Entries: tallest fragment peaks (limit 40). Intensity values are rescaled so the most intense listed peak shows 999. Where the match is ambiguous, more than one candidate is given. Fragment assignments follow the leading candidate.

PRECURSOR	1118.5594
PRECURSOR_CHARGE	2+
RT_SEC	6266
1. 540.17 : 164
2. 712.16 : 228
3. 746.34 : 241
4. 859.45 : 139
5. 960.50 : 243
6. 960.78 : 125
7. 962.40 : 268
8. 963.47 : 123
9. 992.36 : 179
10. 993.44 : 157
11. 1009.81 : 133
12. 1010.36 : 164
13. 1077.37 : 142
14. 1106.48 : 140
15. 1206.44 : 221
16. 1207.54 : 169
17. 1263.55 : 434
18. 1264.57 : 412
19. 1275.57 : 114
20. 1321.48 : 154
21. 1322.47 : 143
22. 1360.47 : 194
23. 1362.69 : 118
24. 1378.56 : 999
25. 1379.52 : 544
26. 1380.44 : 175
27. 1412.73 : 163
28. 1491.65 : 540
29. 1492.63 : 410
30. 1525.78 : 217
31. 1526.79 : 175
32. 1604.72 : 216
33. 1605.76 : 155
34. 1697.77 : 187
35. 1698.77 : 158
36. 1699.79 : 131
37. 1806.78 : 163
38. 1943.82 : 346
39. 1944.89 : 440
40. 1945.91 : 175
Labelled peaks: y13 (1263.55); y13+i (1264.57); y15-18^2 (746.34); y10 (992.36); y14 (1362.69)
Proposed sequence: IELQENFVSALSDSIDSGVGR
Confidence in the match: 60%

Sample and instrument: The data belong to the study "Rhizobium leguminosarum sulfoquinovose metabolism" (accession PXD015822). Organism: Rhizobium cf. leguminosarum. Protein cleavage by trypsin. The fragmentation method was CID, and the measurements were made on LTQ Orbitrap Elite. Fragment tolerance: 0.5 m/z.